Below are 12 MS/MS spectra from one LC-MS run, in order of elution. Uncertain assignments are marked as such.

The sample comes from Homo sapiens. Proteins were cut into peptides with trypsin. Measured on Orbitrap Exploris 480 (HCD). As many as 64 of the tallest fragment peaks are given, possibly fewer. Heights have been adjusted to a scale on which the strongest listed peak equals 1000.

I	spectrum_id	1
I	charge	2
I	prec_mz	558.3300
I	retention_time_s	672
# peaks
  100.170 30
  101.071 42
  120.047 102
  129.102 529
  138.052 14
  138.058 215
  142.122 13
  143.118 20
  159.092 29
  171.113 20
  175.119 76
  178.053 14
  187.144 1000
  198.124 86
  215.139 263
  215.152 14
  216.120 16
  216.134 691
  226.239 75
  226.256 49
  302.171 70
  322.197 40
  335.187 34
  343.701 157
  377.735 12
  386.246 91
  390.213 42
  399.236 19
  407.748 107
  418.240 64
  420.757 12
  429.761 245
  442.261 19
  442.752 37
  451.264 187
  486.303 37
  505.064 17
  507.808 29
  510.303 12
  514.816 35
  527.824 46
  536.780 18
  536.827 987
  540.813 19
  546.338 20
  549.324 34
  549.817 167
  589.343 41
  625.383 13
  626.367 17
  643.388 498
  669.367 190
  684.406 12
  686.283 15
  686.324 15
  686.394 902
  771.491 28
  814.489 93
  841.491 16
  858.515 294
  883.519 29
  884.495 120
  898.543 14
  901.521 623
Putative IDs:
  TISKPK[+43.0058]GSVR (0.80)
  TISK[+43.0058]PKGSVR (0.10)
The fragments leave the site open.
Ions assigned (best match): y_1 at 175.119, a_2 at 187.144, int SK-H2O at 198.124, b_2 at 215.139, int SK at 216.134, b_3 at 302.171, y_6-NH3(2+) at 335.187, y_6(2+) at 343.701, y_7-NH3(2+) at 399.236, y_7(2+) at 407.748, y_4 at 418.240, y_8-H2O(2+) at 442.261, y_8-NH3(2+) at 442.752, y_8(2+) at 451.264, y_9(2+) at 507.808, p-H2O(2+) at 549.324, p-NH3(2+) at 549.817, y_5 at 589.343, y_6-NH3 at 669.367, y_6 at 686.394, y_7 at 814.489, y_8-H2O at 883.519, y_8-NH3 at 884.495, y_8 at 901.521

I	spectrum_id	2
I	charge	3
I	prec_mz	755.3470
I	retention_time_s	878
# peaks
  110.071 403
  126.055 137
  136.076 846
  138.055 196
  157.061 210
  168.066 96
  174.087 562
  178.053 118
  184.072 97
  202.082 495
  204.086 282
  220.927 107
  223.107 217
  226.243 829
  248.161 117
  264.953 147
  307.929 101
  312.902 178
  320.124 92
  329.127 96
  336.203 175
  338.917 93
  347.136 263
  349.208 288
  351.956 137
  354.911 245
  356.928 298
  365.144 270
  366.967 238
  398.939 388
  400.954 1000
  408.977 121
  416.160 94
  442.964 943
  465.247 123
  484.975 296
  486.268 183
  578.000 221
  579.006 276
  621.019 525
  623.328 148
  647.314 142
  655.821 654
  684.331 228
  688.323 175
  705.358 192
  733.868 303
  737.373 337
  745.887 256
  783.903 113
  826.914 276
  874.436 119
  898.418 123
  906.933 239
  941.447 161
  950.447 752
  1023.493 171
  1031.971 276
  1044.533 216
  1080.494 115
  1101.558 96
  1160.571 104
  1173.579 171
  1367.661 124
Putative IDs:
  NSYSC[+57.0215]SVVH[+57.0215]EGLHNHHTTK (0.70)
  other (0.30)
Ions assigned: Imm-H at 110.071, Imm-Y at 136.076, a_2 at 174.087, b_2-H2O at 184.072, b_2 at 202.082, y_2 at 248.161, b_3-H2O at 347.136, y_3 at 349.208, b_3 at 365.144, y_4 at 486.268, y_5 at 623.328, y_11(2+) at 684.331, y_17(3+) at 688.323, y_12(2+) at 733.868, y_6 at 737.373, y_14(2+) at 826.914, y_7 at 874.436, y_15-NH3(2+) at 898.418, y_15(2+) at 906.933, y_16-H2O(2+) at 941.447, y_16(2+) at 950.447, y_17(2+) at 1031.971, y_9 at 1044.533, y_10 at 1173.579, y_11 at 1367.661

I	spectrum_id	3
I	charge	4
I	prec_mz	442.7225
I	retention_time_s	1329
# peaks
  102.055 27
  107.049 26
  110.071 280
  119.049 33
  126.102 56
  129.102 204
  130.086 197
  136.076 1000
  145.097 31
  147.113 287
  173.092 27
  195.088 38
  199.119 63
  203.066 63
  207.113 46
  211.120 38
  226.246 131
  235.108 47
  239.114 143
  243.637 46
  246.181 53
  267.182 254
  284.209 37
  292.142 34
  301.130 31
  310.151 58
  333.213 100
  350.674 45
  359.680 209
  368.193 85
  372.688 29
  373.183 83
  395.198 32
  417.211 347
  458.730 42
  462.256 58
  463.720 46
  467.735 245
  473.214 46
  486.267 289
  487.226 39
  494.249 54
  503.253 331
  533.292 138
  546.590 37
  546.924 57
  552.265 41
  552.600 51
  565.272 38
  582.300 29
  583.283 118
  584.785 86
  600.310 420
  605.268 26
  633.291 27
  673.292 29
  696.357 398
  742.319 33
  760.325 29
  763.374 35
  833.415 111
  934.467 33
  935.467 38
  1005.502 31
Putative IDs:
  [+43.0058]-LKSNNYATHYAESVK (0.85)
  other (0.15)
Theoretical neutral mass: 1766.8588 Da
Ions assigned: Imm-E at 102.055, Imm-H at 110.071, a_1 at 129.102, y_1-NH3 at 130.086, Imm-Y at 136.076, int AT-CO at 145.097, y_1 at 147.113, int AT at 173.092, int YA-CO at 207.113, int TH-CO at 211.120, int YA at 235.108, int TH at 239.114, b_4(2+) at 243.637, y_2 at 246.181, b_2-H2O at 267.182, b_5-NH3(2+) at 292.142, int HY at 301.130, int ATH at 310.151, y_3 at 333.213, b_6-H2O(2+) at 373.183, y_7(2+) at 417.211, y_8-H2O(2+) at 458.730, y_4 at 462.256, y_8(2+) at 467.735, int YATH at 473.214, b_4 at 486.267, y_9-H2O(2+) at 494.249, y_9(2+) at 503.253, y_5 at 533.292, b_5-H2O at 582.300, b_5-NH3 at 583.283, y_10(2+) at 584.785, b_5 at 600.310, y_11-NH3(2+) at 633.291, y_6 at 696.357, b_6 at 763.374, y_7 at 833.415, y_8 at 934.467, b_8 at 935.467, y_9 at 1005.502

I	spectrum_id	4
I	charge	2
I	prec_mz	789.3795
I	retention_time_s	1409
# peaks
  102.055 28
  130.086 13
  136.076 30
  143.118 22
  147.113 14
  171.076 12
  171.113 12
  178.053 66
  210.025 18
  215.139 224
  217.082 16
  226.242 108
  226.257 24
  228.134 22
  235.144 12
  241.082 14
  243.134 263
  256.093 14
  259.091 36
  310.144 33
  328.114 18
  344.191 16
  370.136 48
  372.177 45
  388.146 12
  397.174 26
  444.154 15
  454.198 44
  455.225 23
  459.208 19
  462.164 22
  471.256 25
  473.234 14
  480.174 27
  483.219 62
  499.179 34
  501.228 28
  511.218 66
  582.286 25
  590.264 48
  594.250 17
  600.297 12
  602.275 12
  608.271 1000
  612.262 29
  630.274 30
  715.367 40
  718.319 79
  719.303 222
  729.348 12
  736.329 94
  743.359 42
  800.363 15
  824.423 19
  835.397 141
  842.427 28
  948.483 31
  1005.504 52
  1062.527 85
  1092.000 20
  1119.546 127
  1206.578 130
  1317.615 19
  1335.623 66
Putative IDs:
  LEESGGGLVQPGGSM[+31.9898]K (0.90)
Theoretical neutral mass: 1576.7403 Da
Ions assigned: Imm-E at 102.055, y_1-NH3 at 130.086, int GL-CO at 143.118, y_1 at 147.113, int GL at 171.113, a_2 at 215.139, int ES at 217.082, int VQ at 228.134, int EE-H2O at 241.082, b_2 at 243.134, int EE at 259.091, y_2 at 310.144, b_3 at 372.177, y_3 at 397.174, y_4 at 454.198, b_4 at 459.208, int PGGSM[+31.9898] at 462.164, y_5 at 511.218, y_6-H2O at 590.264, a_7 at 602.275, y_6 at 608.271, b_7-H2O at 612.262, b_7 at 630.274, a_8 at 715.367, y_7-H2O at 718.319, y_7-NH3 at 719.303, y_7 at 736.329, b_8 at 743.359, b_9-H2O at 824.423, y_8 at 835.397, b_9 at 842.427, y_9 at 948.483, y_10 at 1005.504, y_11 at 1062.527, y_12 at 1119.546, y_13 at 1206.578, y_14-H2O at 1317.615, y_14 at 1335.623

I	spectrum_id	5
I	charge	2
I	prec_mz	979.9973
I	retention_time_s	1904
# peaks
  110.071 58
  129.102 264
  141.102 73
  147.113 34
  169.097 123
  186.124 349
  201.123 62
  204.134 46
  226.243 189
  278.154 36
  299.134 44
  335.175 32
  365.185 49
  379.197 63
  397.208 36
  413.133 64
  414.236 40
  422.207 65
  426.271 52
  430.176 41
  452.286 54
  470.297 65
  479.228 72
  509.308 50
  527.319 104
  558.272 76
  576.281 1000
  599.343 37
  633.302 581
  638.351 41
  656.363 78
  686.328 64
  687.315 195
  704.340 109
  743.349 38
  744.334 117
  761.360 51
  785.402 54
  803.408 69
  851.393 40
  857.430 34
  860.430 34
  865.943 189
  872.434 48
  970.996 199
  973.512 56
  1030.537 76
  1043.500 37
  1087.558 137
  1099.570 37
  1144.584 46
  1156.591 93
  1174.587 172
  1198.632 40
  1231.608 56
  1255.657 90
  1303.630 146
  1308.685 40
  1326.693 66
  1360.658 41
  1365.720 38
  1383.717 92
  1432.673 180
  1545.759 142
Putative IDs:
  EVK[+57.0215]LEESGGGLVQPGGSMK (0.65)
  [+57.0215]-EVKLEESGGGLVQPGGSMK (0.10)
  other (0.25)
The fragments leave the site open.
Ions assigned (best match): y_1-H2O at 129.102, y_1 at 147.113, a_2 at 201.123, y_2 at 278.154, int PGGS at 299.134, y_3 at 365.185, b_3-NH3 at 397.208, b_3 at 414.236, y_4 at 422.207, int PGGSM at 430.176, y_5 at 479.228, b_4-H2O at 509.308, b_4 at 527.319, y_6-H2O at 558.272, y_6 at 576.281, b_5-H2O at 638.351, b_5 at 656.363, y_7-H2O at 686.328, y_7-NH3 at 687.315, y_7 at 704.340, b_6 at 785.402, y_8 at 803.408, y_17-NH3(2+) at 857.430, y_17(2+) at 865.943, b_7 at 872.434, p-H2O(2+) at 970.996, y_10 at 973.512, y_11 at 1030.537, b_10 at 1043.500, y_12 at 1087.558, b_11 at 1156.591, y_13 at 1174.587, b_12 at 1255.657, y_14 at 1303.630, b_13 at 1383.717, y_15 at 1432.673, y_16 at 1545.759

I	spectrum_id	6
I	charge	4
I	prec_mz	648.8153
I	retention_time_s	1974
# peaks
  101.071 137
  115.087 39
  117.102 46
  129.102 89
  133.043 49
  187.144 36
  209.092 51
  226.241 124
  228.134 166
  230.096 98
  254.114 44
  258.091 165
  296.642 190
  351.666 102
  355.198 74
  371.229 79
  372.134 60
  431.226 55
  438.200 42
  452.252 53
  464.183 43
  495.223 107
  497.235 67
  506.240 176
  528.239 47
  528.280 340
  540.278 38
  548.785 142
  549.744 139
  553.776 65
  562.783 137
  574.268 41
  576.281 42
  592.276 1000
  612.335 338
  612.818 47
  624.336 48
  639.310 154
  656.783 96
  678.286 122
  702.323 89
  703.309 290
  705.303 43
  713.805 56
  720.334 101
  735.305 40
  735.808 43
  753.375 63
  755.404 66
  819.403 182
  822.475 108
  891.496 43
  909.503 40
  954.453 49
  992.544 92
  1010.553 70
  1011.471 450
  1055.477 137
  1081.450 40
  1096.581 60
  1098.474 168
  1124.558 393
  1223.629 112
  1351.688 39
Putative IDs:
  KLEPSGPISTINPC[+57.0215]PPC[+57.0215]K[+43.0058]EC[+57.0215]HK (0.30)
  KLEPSGPISTINPC[+57.0215]PPC[+57.0215]KEC[+57.0215]HK[+43.0058] (0.05)
  other (0.65)
The fragments leave the site open.
Ions assigned (best match): y_1-H2O at 129.102, Imm-C(cam) at 133.043, b_7(2+) at 355.198, b_3 at 371.229, y_12(3+) at 528.239, y_8(2+) at 549.744, b_6 at 612.335, y_10(2+) at 678.286, y_11(2+) at 735.305, y_11(2+) iso1 at 735.808, b_8 at 822.475, b_9-H2O at 891.496, b_9 at 909.503, b_10-H2O at 992.544, b_10 at 1010.553, y_8-NH3 at 1081.450, y_8 at 1098.474

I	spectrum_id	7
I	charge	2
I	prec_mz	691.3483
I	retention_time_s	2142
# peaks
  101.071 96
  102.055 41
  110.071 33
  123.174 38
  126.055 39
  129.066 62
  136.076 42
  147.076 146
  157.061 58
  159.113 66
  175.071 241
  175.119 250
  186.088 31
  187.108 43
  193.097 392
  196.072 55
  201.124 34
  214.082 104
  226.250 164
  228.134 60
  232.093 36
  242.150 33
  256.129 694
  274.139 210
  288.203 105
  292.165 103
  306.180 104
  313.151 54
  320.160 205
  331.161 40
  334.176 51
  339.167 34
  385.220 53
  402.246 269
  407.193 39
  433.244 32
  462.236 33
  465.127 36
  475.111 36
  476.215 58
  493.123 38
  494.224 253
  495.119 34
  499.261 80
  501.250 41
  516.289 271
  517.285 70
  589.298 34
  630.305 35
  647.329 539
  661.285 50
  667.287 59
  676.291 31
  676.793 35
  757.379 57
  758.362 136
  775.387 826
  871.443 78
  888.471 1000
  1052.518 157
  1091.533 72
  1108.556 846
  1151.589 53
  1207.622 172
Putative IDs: unidentified

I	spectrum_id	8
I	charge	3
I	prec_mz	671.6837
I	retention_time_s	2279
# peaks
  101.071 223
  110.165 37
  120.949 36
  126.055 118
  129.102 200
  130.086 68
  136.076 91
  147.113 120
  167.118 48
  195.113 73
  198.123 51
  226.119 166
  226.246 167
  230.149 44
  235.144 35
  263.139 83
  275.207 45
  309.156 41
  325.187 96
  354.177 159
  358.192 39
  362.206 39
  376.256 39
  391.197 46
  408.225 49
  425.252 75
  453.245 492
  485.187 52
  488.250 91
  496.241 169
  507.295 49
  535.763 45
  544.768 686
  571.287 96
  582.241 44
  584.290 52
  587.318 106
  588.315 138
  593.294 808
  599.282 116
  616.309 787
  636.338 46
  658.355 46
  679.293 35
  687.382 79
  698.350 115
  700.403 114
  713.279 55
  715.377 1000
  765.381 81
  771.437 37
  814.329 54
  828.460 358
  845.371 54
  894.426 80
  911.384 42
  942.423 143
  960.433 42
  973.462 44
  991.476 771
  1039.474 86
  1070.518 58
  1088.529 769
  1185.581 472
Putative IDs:
  [+57.0215]-APQVYVLPPPEEEMTKK (0.75)
  other (0.25)
Ions assigned: a_1 at 101.071, y_1-H2O at 129.102, y_1-NH3 at 130.086, Imm-Y at 136.076, y_1 at 147.113, int PP-CO at 167.118, int PP at 195.113, a_2 at 198.123, b_2 at 226.119, int TK at 230.149, int VY-CO at 235.144, int VY at 263.139, y_2 at 275.207, int PQV at 325.187, b_3 at 354.177, int VYV at 362.206, y_3 at 376.256, int QVY at 391.197, a_4 at 425.252, b_4 at 453.245, int PEEE at 485.187, int PQVY at 488.250, y_8(2+) at 496.241, y_4 at 507.295, y_9-H2O(2+) at 535.763, y_9(2+) at 544.768, int PPEEE at 582.241, y_10-H2O(2+) at 584.290, int PQVYV at 587.318, a_5 at 588.315, y_10(2+) at 593.294, b_5-NH3 at 599.282, b_5 at 616.309, y_5 at 636.338, int PPPEEE at 679.293, a_6 at 687.382, b_6-NH3 at 698.350, int PQVYVL at 700.403, int PPEEEM at 713.279, b_6 at 715.377, y_6 at 765.381, b_7 at 828.460, y_7 at 894.426, y_8-H2O at 973.462, y_8 at 991.476, y_9-H2O at 1070.518, y_9 at 1088.529, y_10 at 1185.581

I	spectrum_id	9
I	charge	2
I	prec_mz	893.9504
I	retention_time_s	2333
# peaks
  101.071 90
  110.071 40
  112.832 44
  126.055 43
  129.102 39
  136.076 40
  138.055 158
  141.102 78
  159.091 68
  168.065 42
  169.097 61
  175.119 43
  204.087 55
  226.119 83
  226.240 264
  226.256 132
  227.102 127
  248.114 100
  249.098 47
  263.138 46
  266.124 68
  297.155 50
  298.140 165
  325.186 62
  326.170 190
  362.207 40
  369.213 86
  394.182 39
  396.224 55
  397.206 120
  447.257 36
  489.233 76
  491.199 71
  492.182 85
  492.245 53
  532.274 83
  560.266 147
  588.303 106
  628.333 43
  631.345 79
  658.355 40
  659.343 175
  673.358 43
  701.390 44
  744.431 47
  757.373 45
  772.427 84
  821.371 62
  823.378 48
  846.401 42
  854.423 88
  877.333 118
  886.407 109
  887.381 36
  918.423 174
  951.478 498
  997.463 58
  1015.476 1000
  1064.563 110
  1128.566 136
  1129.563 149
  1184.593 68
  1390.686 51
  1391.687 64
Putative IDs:
  APQ[+0.9840]VYVLPPPAEEM[+15.9949]TK (0.85)
  APQ[+0.9840]VYVLPPP[+15.9949]AEEMTK (0.15)
The fragments leave the site open.
Theoretical neutral mass: 1785.8859 Da
Ions assigned (best match): y_1-H2O at 129.102, Imm-Y at 136.076, a_2 at 141.102, b_2 at 169.097, b_3 at 298.140, int PQ[+0.9840]V at 326.170, int VYV at 362.207, a_4 at 369.213, b_4 at 397.206, int PQ[+0.9840]VY at 489.233, int PPPAE at 492.245, a_5 at 532.274, b_5 at 560.266, int PQ[+0.9840]VYV at 588.303, a_6 at 631.345, b_6 at 659.343, int PQ[+0.9840]VYVL at 701.390, a_7 at 744.431, y_7-CH4SO at 757.373, b_7 at 772.427, y_7 at 821.371, y_8-CH4SO at 854.423, y_8 at 918.423, y_9-CH4SO at 951.478, y_9-H2O at 997.463, y_9 at 1015.476, y_10-CH4SO at 1064.563, y_10 at 1128.566, y_10 iso1 at 1129.563, y_12 at 1390.686, y_12 iso1 at 1391.687

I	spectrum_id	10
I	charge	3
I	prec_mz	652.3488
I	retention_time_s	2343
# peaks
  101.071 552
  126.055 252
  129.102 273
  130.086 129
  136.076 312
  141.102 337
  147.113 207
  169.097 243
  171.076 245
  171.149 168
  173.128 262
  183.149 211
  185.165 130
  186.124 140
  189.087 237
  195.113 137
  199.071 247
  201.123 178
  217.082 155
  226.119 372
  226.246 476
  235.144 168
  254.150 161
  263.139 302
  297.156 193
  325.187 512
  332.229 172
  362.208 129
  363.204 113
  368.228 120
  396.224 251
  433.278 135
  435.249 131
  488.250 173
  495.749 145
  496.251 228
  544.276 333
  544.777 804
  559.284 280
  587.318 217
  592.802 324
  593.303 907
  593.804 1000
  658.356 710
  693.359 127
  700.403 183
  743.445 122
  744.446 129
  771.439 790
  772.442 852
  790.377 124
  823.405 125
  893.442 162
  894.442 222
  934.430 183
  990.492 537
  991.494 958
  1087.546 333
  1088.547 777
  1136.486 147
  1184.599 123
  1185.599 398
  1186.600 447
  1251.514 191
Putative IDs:
  APQVYVLPPPAEEMTK[+57.0215]K (0.90)
Theoretical neutral mass: 1954.0234 Da
Ions assigned: Imm-Q at 101.071, y_1-H2O at 129.102, y_1-NH3 at 130.086, Imm-Y at 136.076, a_2 at 141.102, y_1 at 147.113, b_2 at 169.097, b_3 at 297.156, int PQV at 325.187, y_2 at 332.229, int VYV at 362.208, int PPPA at 363.204, a_4 at 368.228, b_4 at 396.224, y_3 at 433.278, int PQVY at 488.250, y_8(2+) at 495.749, y_9(2+) at 544.276, b_5 at 559.284, int PQVYV at 587.318, y_10(2+) at 592.802, b_6 at 658.356, y_5 at 693.359, int PQVYVL at 700.403, a_7 at 743.445, b_7 at 771.439, y_7 at 893.442, y_8 at 990.492, y_9 at 1087.546, y_10 at 1184.599

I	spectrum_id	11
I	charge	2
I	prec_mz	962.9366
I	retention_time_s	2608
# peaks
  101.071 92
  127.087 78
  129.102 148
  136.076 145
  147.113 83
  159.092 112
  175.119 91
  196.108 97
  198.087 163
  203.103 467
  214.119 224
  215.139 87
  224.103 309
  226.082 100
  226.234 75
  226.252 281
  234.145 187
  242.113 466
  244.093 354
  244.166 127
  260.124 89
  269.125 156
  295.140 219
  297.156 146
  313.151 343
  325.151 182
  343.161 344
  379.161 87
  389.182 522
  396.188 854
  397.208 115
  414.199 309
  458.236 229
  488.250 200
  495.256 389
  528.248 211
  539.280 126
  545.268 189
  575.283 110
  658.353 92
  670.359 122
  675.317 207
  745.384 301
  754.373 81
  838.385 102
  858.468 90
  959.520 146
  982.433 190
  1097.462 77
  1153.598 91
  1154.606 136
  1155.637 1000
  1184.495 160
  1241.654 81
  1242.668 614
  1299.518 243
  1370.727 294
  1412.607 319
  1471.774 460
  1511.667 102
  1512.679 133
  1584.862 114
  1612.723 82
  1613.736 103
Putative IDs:
  [+26.0157]-NTATVLDSDGSYFMYSK (0.85)
  other (0.15)
Theoretical neutral mass: 1923.8560 Da
Ions assigned: y_1-H2O at 129.102, Imm-Y at 136.076, y_1 at 147.113, a_2 at 214.119, b_2-H2O at 224.103, y_2 at 234.145, b_2 at 242.113, b_3-H2O at 295.140, b_3 at 313.151, b_4-H2O at 396.188, y_3 at 397.208, b_4 at 414.199, b_5-H2O at 495.256, y_4 at 528.248, y_5 at 675.317, y_6 at 838.385, y_8 at 982.433, y_9 at 1097.462, y_10 at 1184.495, y_11 at 1299.518, y_12 at 1412.607, y_13 at 1511.667, y_13 iso1 at 1512.679, y_14 at 1612.723, y_14 iso1 at 1613.736

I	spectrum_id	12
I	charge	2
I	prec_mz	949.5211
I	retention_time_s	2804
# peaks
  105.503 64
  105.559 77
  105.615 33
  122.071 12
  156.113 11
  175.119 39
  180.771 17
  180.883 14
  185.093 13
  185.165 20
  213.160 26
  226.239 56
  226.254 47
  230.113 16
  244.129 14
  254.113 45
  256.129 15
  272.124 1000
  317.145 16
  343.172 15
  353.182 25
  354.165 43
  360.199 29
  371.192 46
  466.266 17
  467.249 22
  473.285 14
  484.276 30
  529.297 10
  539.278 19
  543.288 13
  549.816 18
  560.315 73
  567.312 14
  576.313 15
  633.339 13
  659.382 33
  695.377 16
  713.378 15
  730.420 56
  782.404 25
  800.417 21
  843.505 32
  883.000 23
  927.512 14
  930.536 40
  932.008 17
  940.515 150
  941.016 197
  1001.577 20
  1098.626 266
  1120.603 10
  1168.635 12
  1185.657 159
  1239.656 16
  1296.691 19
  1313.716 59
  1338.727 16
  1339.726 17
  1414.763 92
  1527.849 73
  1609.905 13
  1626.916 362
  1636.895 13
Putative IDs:
  [+43.0058]-DIVLTQSPASLAVSLGQR (0.45)
  other (0.55)
Ions assigned: y_1 at 175.119, int SP at 185.093, int IV-CO at 185.165, int IV at 213.160, int TQ at 230.113, a_2 at 244.129, b_2-H2O at 254.113, int SPA at 256.129, b_2 at 272.124, int TQS at 317.145, y_3-NH3 at 343.172, b_3-H2O at 353.182, y_3 at 360.199, b_3 at 371.192, b_4-H2O at 466.266, y_4 at 473.285, b_4 at 484.276, y_5-NH3 at 543.288, y_11(2+) at 549.816, y_5 at 560.315, b_5-H2O at 567.312, y_6 at 659.382, b_6-H2O at 695.377, b_6 at 713.378, y_7 at 730.420, b_7-H2O at 782.404, b_7 at 800.417, y_8 at 843.505, y_9 at 930.536, p-H2O(2+) at 940.515, p-NH3(2+) at 941.016, y_10 at 1001.577, y_11 at 1098.626, y_12 at 1185.657, b_12 at 1239.656, y_13-NH3 at 1296.691, y_13 at 1313.716, b_13 at 1338.727, b_13 iso1 at 1339.726, y_14 at 1414.763, y_15 at 1527.849, y_16 at 1626.916